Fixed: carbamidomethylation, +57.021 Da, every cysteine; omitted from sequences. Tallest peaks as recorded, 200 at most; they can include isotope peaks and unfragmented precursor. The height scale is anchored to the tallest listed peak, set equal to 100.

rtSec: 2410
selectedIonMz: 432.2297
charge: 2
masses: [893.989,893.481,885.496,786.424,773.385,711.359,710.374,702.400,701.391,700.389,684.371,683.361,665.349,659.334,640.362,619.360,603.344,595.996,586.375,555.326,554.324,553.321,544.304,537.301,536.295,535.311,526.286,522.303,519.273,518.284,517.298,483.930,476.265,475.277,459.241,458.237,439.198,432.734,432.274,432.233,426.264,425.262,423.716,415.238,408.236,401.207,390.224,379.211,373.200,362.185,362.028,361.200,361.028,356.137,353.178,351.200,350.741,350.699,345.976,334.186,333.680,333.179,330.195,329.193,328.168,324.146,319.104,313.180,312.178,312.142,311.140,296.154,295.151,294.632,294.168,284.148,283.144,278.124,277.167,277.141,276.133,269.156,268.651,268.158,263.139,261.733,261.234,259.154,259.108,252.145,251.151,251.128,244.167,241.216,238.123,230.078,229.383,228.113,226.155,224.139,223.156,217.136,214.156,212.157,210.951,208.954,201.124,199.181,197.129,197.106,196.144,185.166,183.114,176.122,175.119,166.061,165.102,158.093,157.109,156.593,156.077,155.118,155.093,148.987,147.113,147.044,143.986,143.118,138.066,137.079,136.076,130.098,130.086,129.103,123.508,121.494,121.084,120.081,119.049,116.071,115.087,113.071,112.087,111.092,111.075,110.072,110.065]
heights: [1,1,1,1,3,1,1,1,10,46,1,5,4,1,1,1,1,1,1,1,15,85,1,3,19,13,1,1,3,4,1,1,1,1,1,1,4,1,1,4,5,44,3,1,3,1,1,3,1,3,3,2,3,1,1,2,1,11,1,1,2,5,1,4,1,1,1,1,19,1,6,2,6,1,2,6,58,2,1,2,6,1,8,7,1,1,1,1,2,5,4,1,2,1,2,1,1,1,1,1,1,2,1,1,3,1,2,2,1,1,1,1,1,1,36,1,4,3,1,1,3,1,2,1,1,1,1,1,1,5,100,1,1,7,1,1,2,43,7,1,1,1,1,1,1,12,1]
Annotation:
y1 175.119
y2 312.178
y3 425.262
y4 553.321
y4^2+ 277.167
y5 700.389
y5^2+ 350.699
b2 311.140
b3 439.198
y1-H2O 157.109
y1-NH3 158.093
y2-H2O 294.168
y2-NH3 295.151
y3-NH3 408.236
y4-H2O 535.311
y4-NH3 536.295
y4-NH3^2+ 268.651
y5-NH3 683.361
a2 283.144
precursor-NH3^2+ 423.716
precursor^2+ 432.233
internal-LH-CO 223.156
internal-LH 251.151
internal-FQ 276.133
internal-QLH 379.211
imm(H) 110.072
imm(R-NH3) 112.087
imm(F) 120.081
imm(Y) 136.076
imm(H) isotope 111.075
imm(F) isotope 121.084
imm(Y) isotope 137.079
y1 isotope 176.122
a2 isotope 284.148
y2-NH3 isotope 296.154
b2 isotope 312.142
y2 isotope 313.180
y5^2+ isotope 351.200
y3 isotope 426.264
precursor^2+ isotope 432.734
y4-NH3 isotope 537.301
y4 isotope 554.324
y4 2nd isotope 555.326
y5-NH3 isotope 684.371
y5 isotope 701.391
y5 2nd isotope 702.400
Matches:
  YFQLHR, high
Modified residues: none
Error: -0.1 ppm
Share of listed intensity explained: 81%
Protein: Transcription intermediary factor 1-beta (TRIM28, Q13263)
Taxon: Homo sapiens

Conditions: Derived from Homo sapiens. The fragmentation method was HCD.